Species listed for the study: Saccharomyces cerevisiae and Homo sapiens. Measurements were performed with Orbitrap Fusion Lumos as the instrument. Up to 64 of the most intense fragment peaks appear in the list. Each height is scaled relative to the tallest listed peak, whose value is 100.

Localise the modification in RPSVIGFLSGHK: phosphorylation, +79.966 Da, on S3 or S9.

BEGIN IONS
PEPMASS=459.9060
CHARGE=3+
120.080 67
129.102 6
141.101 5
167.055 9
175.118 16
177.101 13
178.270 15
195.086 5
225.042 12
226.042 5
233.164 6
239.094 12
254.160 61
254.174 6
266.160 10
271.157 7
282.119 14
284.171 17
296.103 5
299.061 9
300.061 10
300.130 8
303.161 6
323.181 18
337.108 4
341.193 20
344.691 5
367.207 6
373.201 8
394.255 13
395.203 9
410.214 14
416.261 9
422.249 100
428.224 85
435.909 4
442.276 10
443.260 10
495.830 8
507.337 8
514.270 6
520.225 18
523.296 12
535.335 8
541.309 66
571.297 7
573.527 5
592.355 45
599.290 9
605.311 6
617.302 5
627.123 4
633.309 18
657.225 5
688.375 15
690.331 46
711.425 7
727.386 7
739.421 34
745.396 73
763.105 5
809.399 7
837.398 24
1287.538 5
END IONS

y4 at 428.224, y5 at 541.309 and y7 at 745.396 can be explained by S3 but not by S9. Localized to S3: RPS(ph)VIGFLSGHK.

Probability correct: 0.99
Matched peaks:
imm F	120.08
y1-H2O	129.10
GH internal	195.09
b2	254.16
y2-H2O	266.16
y5(2+)	271.16
SGH internal	282.12
y2	284.17
b3-H3PO4	323.18
y3	341.19
y6(2+)	344.69
y7(2+)	373.20
LSGH internal	395.20
y4-H2O	410.21
b4-H3PO4	422.25
y4	428.22
b4	520.23
y5-H2O	523.30
b5-H3PO4	535.34
y5	541.31
b6-H3PO4	592.36
a5	605.31
b5	633.31
y6	688.38
b6	690.33
y7-H2O	727.39
b7-H3PO4	739.42
y7	745.40
a7	809.40
b7	837.40